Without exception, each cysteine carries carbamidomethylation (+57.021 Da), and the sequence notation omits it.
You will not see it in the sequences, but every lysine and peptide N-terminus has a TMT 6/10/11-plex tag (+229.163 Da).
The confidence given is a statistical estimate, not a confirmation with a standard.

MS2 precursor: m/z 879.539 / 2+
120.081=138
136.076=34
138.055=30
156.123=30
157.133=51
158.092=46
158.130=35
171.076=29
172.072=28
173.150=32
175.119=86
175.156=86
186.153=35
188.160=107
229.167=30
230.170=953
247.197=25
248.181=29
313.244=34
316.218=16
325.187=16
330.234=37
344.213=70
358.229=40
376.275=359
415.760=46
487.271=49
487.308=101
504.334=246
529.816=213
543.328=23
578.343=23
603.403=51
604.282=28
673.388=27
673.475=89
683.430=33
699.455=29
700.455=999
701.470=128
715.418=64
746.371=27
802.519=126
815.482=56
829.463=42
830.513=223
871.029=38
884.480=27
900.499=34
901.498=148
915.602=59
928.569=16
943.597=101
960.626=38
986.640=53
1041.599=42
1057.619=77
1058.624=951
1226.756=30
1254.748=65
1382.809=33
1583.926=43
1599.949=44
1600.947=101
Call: NKELDPVQK
Estimated confidence: secure, 99%
PTMs: only the fixed ones
Elemental formula: C70[13C]12H139N16[15N]3O22
Calculated monoisotopic mass: 1757.0656 Da
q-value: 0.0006
Measured neutral mass: 1757.063 Da
Specificity: one end was not made by the enzyme
What each peak is:
120.081=138 <unassigned>
136.076=34 <unassigned>
138.055=30 <unassigned>
156.123=30 <unassigned>
157.133=51 <unassigned>
158.092=46 <unassigned>
158.130=35 <unassigned>
171.076=29 <unassigned>
172.072=28 <unassigned>
173.150=32 <unassigned>
175.119=86 <unassigned>
175.156=86 <unassigned>
186.153=35 <unassigned>
188.160=107 <unassigned>
229.167=30 <unassigned>
230.170=953 <whole tag>
247.197=25 <unassigned>
248.181=29 <unassigned>
313.244=34 <unassigned>
316.218=16 <a1>
325.187=16 <int(PVQ)>
330.234=37 <unassigned>
344.213=70 <b1>
358.229=40 <unassigned>
376.275=359 <y1>
415.760=46 <unassigned>
487.271=49 <unassigned>
487.308=101 <y2-NH3>
504.334=246 <y2>
529.816=213 <b5^2>
543.328=23 <unassigned>
578.343=23 <b6^2>
603.403=51 <y3>
604.282=28 <unassigned>
673.388=27 <unassigned>
673.475=89 <a2>
683.430=33 <y4-NH3>
699.455=29 <unassigned>
700.455=999 <y4>
701.470=128 <b2>
715.418=64 <int(KELD)>
746.371=27 <unassigned>
802.519=126 <a3>
815.482=56 <y5>
829.463=42 <unassigned>
830.513=223 <b3>
871.029=38 <prec-NH3^2>
884.480=27 <unassigned>
900.499=34 <unassigned>
901.498=148 <unassigned>
915.602=59 <a4>
928.569=16 <y6>
943.597=101 <b4>
960.626=38 <unassigned>
986.640=53 <unassigned>
1041.599=42 <b5-NH3>
1057.619=77 <unassigned>
1058.624=951 <b5>
1226.756=30 <a7>
1254.748=65 <b7>
1382.809=33 <b8>
1583.926=43 <unassigned>
1599.949=44 <unassigned>
1600.947=101 <unassigned>

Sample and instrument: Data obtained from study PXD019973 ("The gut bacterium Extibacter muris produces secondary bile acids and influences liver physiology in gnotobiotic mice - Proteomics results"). Sample source (organism): Mus musculus. Experimental condition: material: liver. Protein cleavage by trypsin. The data come from Q Exactive HF.